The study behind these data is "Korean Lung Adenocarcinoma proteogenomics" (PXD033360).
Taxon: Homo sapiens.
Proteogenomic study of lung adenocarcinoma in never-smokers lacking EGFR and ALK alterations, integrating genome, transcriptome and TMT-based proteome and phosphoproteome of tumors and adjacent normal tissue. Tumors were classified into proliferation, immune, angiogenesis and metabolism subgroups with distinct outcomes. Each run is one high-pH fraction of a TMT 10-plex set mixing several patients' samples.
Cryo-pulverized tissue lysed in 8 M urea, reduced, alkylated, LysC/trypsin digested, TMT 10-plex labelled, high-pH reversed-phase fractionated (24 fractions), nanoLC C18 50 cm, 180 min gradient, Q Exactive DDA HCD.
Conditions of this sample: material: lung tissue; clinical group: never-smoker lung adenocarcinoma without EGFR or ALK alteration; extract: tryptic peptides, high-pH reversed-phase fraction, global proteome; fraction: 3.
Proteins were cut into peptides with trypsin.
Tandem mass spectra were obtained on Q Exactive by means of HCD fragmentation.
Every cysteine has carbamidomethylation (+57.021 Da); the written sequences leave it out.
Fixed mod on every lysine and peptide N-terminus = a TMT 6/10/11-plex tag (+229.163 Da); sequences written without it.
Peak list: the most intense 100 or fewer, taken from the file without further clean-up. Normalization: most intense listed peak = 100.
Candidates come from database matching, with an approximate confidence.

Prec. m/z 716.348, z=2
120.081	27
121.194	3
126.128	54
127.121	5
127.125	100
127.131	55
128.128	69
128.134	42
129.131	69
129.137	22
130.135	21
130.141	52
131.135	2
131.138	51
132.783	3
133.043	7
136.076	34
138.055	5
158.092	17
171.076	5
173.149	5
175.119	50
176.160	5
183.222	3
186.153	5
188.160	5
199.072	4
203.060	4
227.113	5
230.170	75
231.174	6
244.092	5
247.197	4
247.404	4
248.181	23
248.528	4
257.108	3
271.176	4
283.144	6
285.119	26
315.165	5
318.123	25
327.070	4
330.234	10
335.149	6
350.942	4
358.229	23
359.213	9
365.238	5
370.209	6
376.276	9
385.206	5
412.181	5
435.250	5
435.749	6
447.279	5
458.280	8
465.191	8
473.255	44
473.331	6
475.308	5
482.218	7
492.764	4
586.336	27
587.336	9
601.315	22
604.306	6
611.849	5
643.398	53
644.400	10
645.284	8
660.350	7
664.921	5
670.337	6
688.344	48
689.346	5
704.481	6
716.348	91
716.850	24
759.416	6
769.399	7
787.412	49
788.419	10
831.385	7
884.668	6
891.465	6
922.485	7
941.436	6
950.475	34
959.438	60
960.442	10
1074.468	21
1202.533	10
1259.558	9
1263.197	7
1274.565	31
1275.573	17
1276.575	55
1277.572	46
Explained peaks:
175.119: y1
335.149: y2
482.218: y3
645.284: y4
831.385: y6
959.438: y7
1074.468: y8
358.229: b1
473.255: b2
601.315: b3
688.344: b4
787.412: b5
950.475: b6
158.092: y1-NH3
318.123: y2-NH3
465.191: y3-NH3
941.436: y7-H2O
670.337: b4-H2O
769.399: b5-H2O
330.234: a1
660.350: a4
759.416: a5
922.485: a6
716.348: prec++
244.092: internal DQ
315.165: internal QSV
120.081: imm. F
133.043: imm. C(cam)
136.076: imm. Y
230.170: cleaved tag
126.128: reporter ion
127.121: reporter ion
127.125: reporter ion
127.131: reporter ion
128.128: reporter ion
128.134: reporter ion
129.131: reporter ion
129.137: reporter ion
130.135: reporter ion
130.141: reporter ion
131.135: reporter ion
131.138: reporter ion
231.174: cleaved tag 13C
689.346: b4 13C
716.850: prec++ 13C
788.419: b5 13C
960.442: y7 13C
Top hit: QDQSVYFCR - 99%
Elemental formula: C59[13C]4H95N16[15N]O19S
Theoretical neutral mass: 1430.6815 Da
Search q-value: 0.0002
Organism: Homo sapiens
Precursor neutral mass: 1430.681 Da
Stretches of unproven order: none